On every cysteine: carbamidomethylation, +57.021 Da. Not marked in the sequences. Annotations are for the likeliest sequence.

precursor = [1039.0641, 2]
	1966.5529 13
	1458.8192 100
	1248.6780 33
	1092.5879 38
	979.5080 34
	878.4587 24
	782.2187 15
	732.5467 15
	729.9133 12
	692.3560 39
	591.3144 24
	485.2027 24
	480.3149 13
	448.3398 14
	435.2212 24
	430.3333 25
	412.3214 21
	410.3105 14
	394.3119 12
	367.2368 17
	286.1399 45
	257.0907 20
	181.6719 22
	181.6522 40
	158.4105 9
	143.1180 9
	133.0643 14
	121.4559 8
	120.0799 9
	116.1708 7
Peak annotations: 435.2212 = y5; 591.3144 = y7; 692.3560 = y8; 878.4587 = y10; 979.5080 = y11; 1092.5879 = y12; 1248.6780 = y14; 1458.8192 = y16; 729.9133 = y16^2; 286.1399 = b3; 143.1180 = a2; 367.2368 = int PLGV; 480.3149 = int PLGVL; 120.0799 = immonium F
Best match: GIDVSFPLGVLTSVTGVSGSGK, 90%
Modifications: none | Chemical formula: C92H153N23O31 | Calculated monoisotopic mass: 2076.1103 Da | Precursor error: +1.6 ppm | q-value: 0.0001 | Protein: UvrABC system protein A (uvrA, P9WQK7) | Species: Mycobacterium tuberculosis | Observed mass: 2076.114 Da | Order not fixed by the main ion series: G1-D3, V4-F6, P7-L8, G9-V10, S13-V14, G16-V17, S18-K22

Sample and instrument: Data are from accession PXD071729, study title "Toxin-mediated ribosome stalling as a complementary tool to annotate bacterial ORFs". The sample is from Mycobacterium tuberculosis H37Rv. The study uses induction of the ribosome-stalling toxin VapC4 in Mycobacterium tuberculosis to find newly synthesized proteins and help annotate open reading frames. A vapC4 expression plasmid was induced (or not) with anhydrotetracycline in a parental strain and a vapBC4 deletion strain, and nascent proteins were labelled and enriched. The digest was prepared with trypsin. Tandem mass spectra were obtained on Orbitrap Eclipse.